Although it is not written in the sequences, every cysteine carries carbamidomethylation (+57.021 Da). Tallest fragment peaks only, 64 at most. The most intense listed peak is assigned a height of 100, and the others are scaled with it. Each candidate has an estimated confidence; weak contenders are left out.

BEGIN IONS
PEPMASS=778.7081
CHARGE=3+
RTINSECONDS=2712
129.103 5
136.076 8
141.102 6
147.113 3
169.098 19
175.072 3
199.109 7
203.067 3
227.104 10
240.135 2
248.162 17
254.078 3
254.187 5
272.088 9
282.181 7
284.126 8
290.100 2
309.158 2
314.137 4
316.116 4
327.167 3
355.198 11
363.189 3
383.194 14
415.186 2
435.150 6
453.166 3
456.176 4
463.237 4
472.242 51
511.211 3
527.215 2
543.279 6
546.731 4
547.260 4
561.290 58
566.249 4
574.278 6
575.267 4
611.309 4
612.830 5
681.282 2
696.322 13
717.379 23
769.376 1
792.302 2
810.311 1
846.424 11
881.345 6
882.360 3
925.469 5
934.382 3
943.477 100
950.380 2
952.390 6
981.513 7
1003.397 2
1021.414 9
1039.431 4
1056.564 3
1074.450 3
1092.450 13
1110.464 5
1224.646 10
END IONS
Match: DSSYLDEAASAPAIPEGVPTDTK (high, 99%)
Modified residues: none | Precursor error: +4.9 ppm | Backbone bonds with an ion: 17 of 22 | Measured neutral mass: 2333.102 Da
Fragment annotation: [(147.113, "y1"), (248.162, "y2"), (363.189, "y3"), (561.290, "y5"), (717.379, "y7"), (846.424, "y8"), (943.477, "y9"), (472.242, "y9^2"), (1056.564, "y10"), (1224.646, "y12"), (612.830, "y12^2"), (203.067, "b2"), (290.100, "b3"), (453.166, "b4"), (566.249, "b5"), (681.282, "b6"), (810.311, "b7"), (952.390, "b9"), (1039.431, "b10"), (1110.464, "b11"), (129.103, "y1-H2O"), (543.279, "y5-H2O"), (925.469, "y9-H2O"), (463.237, "y9-H2O^2"), (272.088, "b3-H2O"), (435.150, "b4-H2O"), (792.302, "b7-H2O"), (934.382, "b9-H2O"), (1021.414, "b10-H2O"), (1092.450, "b11-H2O"), (175.072, "a2"), (141.102, "int(AP-CO)"), (169.098, "int(AP)"), (199.109, "int(PT)"), (227.104, "int(PE)"), (240.135, "int(APA)"), (282.181, "int(PAI)"), (284.126, "int(PEG)"), (314.137, "int(PTD)"), (316.116, "int(DEA)"), (327.167, "int(ASAP)"), (355.198, "int(GVPT)"), (383.194, "int(PEGV)"), (415.186, "int(PTDT)"), (136.076, "imm Y")]

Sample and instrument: The sample was taken from Homo sapiens. Fragmentation was done with HCD.